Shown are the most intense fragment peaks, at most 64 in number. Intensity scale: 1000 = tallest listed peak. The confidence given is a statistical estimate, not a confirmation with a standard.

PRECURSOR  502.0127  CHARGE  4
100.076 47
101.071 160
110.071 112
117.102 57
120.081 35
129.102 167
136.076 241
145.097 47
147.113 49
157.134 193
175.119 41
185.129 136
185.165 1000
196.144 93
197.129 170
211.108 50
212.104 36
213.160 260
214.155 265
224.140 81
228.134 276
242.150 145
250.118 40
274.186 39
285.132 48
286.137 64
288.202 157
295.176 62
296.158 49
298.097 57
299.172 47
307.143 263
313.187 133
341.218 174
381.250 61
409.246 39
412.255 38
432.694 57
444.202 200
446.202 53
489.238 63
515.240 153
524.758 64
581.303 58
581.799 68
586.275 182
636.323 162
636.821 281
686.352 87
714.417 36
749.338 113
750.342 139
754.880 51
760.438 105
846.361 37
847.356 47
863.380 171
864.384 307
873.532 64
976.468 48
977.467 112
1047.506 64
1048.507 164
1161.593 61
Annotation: {"175.119": "y1", "274.186": "y2", "636.821": "y10 2+", "686.352": "y11 2+", "754.880": "y12 2+", "145.097": "a2", "242.150": "a3", "110.071": "imm. H"}
Candidate sequences: {"ATPNLHVLRPC[+57.0215]DEVEVR": 0.90}
Modified residues: carbamidomethylation on C11
Precursor mass error: +0.3 ppm
Bond coverage: 5 of 16
Protein: Transketolase-like pyrimidine-binding domain-containing protein (H312_01747, A0A059F1H9)

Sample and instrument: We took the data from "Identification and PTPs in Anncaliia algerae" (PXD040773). Organism(s): Anncaliia algerae. Recorded for this sample: material: purified polar tubes from germinated spores; extract: 2.5% SDS extract. The sample was digested using trypsin. Acquisition details: instrument Q Exactive HF, fragmentation HCD.